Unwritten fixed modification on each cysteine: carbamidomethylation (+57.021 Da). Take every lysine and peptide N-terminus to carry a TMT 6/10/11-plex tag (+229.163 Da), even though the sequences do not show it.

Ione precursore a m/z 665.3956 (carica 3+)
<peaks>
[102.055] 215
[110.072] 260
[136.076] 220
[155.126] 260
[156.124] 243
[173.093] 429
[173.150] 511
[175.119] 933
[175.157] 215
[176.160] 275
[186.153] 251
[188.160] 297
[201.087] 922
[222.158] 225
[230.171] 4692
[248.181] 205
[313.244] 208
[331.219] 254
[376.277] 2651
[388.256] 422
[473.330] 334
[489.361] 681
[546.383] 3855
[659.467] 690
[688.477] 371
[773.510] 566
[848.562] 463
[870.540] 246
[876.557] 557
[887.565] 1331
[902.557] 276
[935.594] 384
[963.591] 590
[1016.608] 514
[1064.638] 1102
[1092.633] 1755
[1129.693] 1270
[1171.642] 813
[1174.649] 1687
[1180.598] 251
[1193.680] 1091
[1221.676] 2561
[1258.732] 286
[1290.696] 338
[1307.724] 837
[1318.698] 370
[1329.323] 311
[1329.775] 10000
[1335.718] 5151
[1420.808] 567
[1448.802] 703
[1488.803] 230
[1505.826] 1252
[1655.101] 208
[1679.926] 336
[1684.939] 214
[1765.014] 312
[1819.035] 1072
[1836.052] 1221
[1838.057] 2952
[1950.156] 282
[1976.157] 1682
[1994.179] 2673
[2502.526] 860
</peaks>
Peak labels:
102.055 Imm-E
230.171 intact tag
331.219 b1
376.277 y1
388.256 b3++
489.361 y2
546.383 y3
659.467 y4
688.477 b2
773.510 y5
848.562 a4
876.557 b4
902.557 y6
935.594 a5
963.591 b5
1064.638 a6
1092.633 b6
1193.680 a7
1221.676 b7
1307.724 a8
1318.698 b8-NH3
1335.718 b8
1420.808 a9
1448.802 b9
1488.803 b10-NH3
1505.826 b10
1994.179 precursor
Best candidate: TKSTSEENIGIK
Match confidence: high
Other possibilities: none found
Elemental formula: C78[13C]12H155N18[15N]3O28; Monoisotopic mass: 1993.1664 Da; Explained intensity: 52%; Bond coverage: 11 of 11; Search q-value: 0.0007; From protein: Glomulin (GLMN, Q92990); Location: 583-594; Organism: Homo sapiens; Residues the ladder does not order: none

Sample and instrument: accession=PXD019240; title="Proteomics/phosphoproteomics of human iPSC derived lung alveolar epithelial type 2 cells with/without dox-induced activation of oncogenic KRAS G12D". The sample derives from Homo sapiens. Tryptic digestion, TMT 10-plex labelling of eight samples, pooling, basic reversed-phase HPLC into 12 fractions; each fraction analysed directly for proteome and after phosphopeptide enrichment; HCD on Q Exactive HF-X; MaxQuant/Andromeda peak lists. Experimental condition: strain: iPSC line with NKX2-1 GFP and SFTPC tdTomato reporters; material: iPSC-derived alveolar epithelial type 2 cells; genotype: doxycycline-inducible KRAS G12D in AAVS1; extract: whole proteome; tmt mix: doxycycline vs vehicle. The protein sample was treated with trypsin for digestion. Instrument | Q Exactive HF-X. Charge deconvolution was applied to those fragments whose charge was readable.